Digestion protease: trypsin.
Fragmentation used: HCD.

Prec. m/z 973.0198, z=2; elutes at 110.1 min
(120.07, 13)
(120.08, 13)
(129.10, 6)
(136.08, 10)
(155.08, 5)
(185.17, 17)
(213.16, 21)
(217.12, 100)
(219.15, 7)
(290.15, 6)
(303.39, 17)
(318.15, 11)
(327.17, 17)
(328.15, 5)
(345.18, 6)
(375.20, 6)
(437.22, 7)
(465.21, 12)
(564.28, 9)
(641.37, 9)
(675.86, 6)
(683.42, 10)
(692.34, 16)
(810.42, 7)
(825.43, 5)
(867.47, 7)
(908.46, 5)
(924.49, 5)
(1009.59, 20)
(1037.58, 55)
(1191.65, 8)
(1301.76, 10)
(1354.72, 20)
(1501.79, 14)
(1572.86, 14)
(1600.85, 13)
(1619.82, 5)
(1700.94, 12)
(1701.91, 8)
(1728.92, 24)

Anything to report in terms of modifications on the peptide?
Negative.

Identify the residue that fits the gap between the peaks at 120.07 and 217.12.
The distance between the peaks is 97.05, which fits the residue mass of proline (P), 97.05.

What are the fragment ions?
y1	120.07
immonium F	120.08
immonium Y	136.08
internal PG	155.08
a2	185.17
b2	213.16
y2	217.12
internal PGY	318.15
y3-18	327.17
y3-17	328.15
y3	345.18
internal FVQ	375.20
internal PGYF	465.21
internal PGYFV	564.28
b7	641.37
internal PGYFVQ	692.34
b9	867.47
y8	908.46
b10	924.49
a11	1009.59
b11	1037.58
b13	1191.65
b14	1354.72
b15	1501.79
a16	1572.86
b16	1600.85
b17	1728.92

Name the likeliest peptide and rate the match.
1. LVAGGSRPEGLPGYFVQPT | firm, 99%